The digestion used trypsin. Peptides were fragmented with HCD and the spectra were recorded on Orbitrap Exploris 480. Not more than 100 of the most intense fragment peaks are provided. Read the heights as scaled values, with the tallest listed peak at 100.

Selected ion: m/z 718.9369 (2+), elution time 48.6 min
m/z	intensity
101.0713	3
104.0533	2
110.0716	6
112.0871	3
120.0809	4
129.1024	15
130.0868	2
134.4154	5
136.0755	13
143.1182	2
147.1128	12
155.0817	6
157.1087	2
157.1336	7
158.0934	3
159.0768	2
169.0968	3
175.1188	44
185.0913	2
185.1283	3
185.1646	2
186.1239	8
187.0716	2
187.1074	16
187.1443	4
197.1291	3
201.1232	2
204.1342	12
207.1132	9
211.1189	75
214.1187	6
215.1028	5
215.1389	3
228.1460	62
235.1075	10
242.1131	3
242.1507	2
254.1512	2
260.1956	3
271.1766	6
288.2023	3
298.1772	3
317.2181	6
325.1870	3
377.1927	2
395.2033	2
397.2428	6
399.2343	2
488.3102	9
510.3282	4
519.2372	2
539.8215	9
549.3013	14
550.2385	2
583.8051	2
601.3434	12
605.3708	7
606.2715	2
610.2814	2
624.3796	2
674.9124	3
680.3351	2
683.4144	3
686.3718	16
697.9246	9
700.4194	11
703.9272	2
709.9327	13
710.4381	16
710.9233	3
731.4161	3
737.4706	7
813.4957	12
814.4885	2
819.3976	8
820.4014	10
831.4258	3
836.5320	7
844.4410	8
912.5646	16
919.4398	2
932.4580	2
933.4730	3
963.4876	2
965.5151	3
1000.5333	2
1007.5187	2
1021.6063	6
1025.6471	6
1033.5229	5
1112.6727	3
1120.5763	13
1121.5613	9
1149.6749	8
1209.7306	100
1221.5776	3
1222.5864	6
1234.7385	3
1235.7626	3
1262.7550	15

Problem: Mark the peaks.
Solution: 175.1188 y1 | 288.2023 y2 | 601.3434 y6 | 700.4194 y7 | 813.4957 y8 | 912.5646 y9 | 1025.6471 y10 | 1112.6727 y11 | 1209.7306 y12 | 605.3708 y12^2 | 683.4144 y13^2 | 228.1460 b2 | 624.3796 b6 | 737.4706 b7 | 836.5320 b8 | 1021.6063 b10 | 539.8215 b11^2 | 1149.6749 b12 | 1262.7550 b13 | 157.1087 y1-H2O | 158.0934 y1-NH3 | 271.1766 y2-NH3 | 399.2343 y4-NH3 | 674.9124 y13-NH3^2 | 211.1189 b2-NH3 | 395.2033 b4-NH3 | 709.9327 prec-H2O^2 | 710.4381 prec-NH3^2 | 157.1336 int(AI-CO) | 185.0913 int(PS) | 185.1283 int(AI) | 201.1232 int(SI) | 242.1507 int(GAI) | 298.1772 int(PSI) | 397.2428 int(PSIV) | 510.3282 int(PSIVI) | 101.0713 Imm-Q | 112.0871 Imm-R-NH3

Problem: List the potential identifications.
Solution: {"ARPSIVIVGQGAIR": "99%"}